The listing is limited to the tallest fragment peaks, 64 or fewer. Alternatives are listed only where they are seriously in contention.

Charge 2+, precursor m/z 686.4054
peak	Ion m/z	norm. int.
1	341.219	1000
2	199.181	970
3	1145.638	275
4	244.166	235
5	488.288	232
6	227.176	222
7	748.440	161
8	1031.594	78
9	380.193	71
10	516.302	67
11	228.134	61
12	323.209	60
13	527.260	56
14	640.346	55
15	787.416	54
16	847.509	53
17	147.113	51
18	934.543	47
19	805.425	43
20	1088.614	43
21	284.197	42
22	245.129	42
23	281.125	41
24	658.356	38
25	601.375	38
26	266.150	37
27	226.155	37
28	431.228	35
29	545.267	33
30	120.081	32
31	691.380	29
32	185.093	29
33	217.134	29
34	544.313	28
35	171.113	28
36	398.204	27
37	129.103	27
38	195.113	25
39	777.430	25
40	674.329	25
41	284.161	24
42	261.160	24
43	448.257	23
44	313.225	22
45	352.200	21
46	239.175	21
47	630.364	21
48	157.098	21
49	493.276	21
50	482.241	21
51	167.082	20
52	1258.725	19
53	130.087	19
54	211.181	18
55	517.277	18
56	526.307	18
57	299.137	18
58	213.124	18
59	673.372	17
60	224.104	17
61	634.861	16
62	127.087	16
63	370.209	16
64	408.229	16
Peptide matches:
* LLGGPSVFIFPPK, very low, 35%
* LLGGPSVFLFPPK, very low, 30%
* ILGGPSVFIFPPK, very low, 30%
Annotated peaks under the best match:
y1	147.113
y2	244.166
y4	488.288
y5	601.375
y6	748.440
y7	847.509
y8	934.543
y9++	516.302
y10	1088.614
y11	1145.638
y12	1258.725
b2	227.176
b3	284.197
b4	341.219
b10	1031.594
y1-H2O	129.103
y1-NH3	130.087
y2-H2O	226.155
b4-H2O	323.209
a2	199.181
a4	313.225
internal PS-CO	157.098
internal PS-H2O	167.082
internal LG	171.113
internal PS	185.093
internal PP	195.113
internal FP-CO	217.134
internal LGG	228.134
internal FP	245.129
internal FI	261.160
internal PSV-H2O	266.150
internal PSV	284.161
internal GGPS	299.137
internal FIF	408.229
internal PSVF	431.228
internal PSVFI	544.313
internal PSVFIF	691.380
imm. F	120.081

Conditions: The digestion used trypsin. Run on Q Exactive HF, fragmented with HCD.